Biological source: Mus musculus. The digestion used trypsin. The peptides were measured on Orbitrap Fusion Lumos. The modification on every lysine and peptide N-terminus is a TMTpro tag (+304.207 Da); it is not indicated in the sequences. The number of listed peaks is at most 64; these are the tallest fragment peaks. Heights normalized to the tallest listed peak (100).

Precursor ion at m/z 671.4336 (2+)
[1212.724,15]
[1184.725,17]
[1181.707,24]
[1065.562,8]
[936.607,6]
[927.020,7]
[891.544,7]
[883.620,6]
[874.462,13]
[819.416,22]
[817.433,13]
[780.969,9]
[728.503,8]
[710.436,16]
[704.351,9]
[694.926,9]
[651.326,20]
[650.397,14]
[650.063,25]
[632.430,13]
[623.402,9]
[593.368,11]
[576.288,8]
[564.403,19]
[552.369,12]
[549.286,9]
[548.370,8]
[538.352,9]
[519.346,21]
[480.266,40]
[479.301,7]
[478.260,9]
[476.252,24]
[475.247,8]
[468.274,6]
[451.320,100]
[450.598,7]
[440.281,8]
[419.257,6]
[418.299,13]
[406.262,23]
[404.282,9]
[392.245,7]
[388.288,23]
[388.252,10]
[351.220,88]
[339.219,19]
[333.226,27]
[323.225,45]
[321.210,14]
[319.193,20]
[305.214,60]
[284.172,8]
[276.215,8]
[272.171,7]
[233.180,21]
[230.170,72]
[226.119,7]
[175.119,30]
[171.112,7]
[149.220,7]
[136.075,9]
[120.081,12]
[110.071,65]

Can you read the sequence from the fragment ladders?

Precursor m/z = 671.4336, charge = 2+, neutral mass = 1340.853 Da.

Starting from water plus a proton (19.018), the y series reads from the C-terminus:
y1 451.320: +432.302 = K(+304.21)
y2 552.369: +101.049 = T
y3 623.402: +71.033 = A
y4 710.436: +87.034 = S
y6 936.607: +226.171 = possibly L/I + L/I
The whole peptide (MH+) lies 405.25 above the last y ion, matching T with the terminal +304.21

b series, reading in from the N-terminus, initial value a proton (1.007):
b1 406.262: +405.255 = T with the terminal +304.21
b2 519.346: +113.084 = L/I
b3 632.430: +113.084 = L/I
b 891.544: +259.114 = a gap consistent with C + R, or M + Q
How far from the last b ion to MH+ minus water? 432.31 = K(+304.21)

The matched peptide is TLLSATK, calculated mass 1340.852 Da. The mass differences alone cannot distinguish L from I.

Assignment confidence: very high
Peaks accounted for: y1 = 451.320; y2 = 552.369; y3 = 623.402; y4 = 710.436; y6 = 936.607; b1 = 406.262; b2 = 519.346; b3 = 632.430; b6 = 891.544; cleaved tag = 305.214